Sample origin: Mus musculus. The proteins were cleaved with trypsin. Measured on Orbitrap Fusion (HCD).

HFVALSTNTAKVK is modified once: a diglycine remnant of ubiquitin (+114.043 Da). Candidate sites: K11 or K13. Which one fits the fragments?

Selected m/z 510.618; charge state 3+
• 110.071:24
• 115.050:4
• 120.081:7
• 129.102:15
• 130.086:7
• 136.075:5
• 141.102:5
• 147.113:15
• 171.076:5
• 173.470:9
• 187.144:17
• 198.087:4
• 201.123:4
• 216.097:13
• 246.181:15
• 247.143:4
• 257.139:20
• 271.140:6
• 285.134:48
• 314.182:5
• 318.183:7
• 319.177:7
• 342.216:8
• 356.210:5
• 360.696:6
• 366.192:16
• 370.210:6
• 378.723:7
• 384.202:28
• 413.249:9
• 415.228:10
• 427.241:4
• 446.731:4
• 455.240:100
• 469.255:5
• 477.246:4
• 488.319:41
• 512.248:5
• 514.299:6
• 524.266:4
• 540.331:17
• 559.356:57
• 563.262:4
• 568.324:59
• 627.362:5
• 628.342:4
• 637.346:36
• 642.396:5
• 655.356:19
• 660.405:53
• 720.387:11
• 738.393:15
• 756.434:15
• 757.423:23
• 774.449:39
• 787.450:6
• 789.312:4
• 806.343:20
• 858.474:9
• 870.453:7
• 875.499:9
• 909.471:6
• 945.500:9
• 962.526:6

With the modification at K11, the peptide reads HFVALSTNTAK(+114.04)VK. ion(s): y1 at 147.113 and y2 at 246.181 | fits: K11 | does not fit: K13.

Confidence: 0.99
Peak assignments: 455.240 b4, 568.324 b5, 559.356 y4, 660.405 y5, 285.134 b2, 488.319 y3, 774.449 y6, 637.346 b6-H2O, 384.202 b3, 110.071 imm(H), 757.423 y6-NH3, 257.139 a2, 655.356 b6, 540.331 a5, 366.192 b3-H2O, 147.113 y1, 738.393 b7-H2O, 756.434 y6-H2O, 246.181 y2, 129.102 y1-H2O, 216.097 int TN, 415.228 int TAK(+114.04), 858.474 y7-NH3, 875.499 y7, 413.249 int AK(+114.04)V, 945.500 y8-NH3, 342.216 int K(+114.04)V, 870.453 b8, 318.183 int FVA, 130.086 y1-NH3, 378.723 y6-H2O++, 319.177 b6-H2O++, 120.081 imm(F), 514.299 int TAK(+114.04)V, 962.526 y8, 356.210 a3, 627.362 a6, 314.182 int AK(+114.04), 642.396 y5-H2O, 477.246 b9-H2O++, 201.123 int LS, 198.087 int TN-H2O, 247.143 int FV